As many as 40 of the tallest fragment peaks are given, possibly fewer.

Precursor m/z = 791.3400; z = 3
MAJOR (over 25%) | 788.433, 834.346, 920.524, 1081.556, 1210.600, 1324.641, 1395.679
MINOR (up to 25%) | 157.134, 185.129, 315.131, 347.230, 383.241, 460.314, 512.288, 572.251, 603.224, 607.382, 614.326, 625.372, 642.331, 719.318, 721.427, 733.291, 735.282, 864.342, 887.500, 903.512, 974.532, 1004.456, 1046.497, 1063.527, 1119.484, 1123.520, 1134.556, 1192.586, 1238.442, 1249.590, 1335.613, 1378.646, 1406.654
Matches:
1) VPC[Carbamidomethyl]NTFDC[Carbamidomethyl]EDC[Carbamidomethyl]SVYLEHVK	99%
PTMs: carbamidomethylation on C3, carbamidomethylation on C8 and carbamidomethylation on C11 | Chemical formula: C100H150N26O35S3 | Theoretical neutral mass: 2370.9919 Da | Precursor mass error: +2.6 ppm | Species: Toxoplasma gondii | Measured neutral mass: 2370.998 Da
Peak annotations: 383.241 = y3, 512.288 = y4, 572.251 = b5, 625.372 = y5, 719.318 = b6, 735.282 = internal-PC[Carbamidomethyl]NTFD, 788.433 = y6, 834.346 = b7, 887.500 = y7, 974.532 = y8, 1134.556 = y9, 1238.442 = b10, 1249.590 = y10, 1378.646 = y11
Likely interfering peptide: AIANEC[Carbamidomethyl]QANFISIK (2+, m/z 789.90): 185.129 = b2, 347.230 = y3, 460.314 = y4, 607.382 = y5, 721.427 = y6, 920.524 = y8, 1119.484 = b10

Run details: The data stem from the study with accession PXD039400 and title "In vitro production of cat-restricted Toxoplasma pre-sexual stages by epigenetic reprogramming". Species in the dataset: Homo sapiens and Toxoplasma gondii RH. Experimental condition: strain: RH AP2XII-1 mAID / AP2XI-2 mAID; material: infected human foreskin fibroblast cells; genotype: AP2XII-1 and AP2XI-2 conditional double knockdown (auxin-inducible degron); treatment: indole-3-acetic acid (AP2 depletion); time: 48 h; medium: DMEM with 10% fetal bovine serum. Peptides were produced with trypsin as the protease. The instrument used was Q Exactive HF.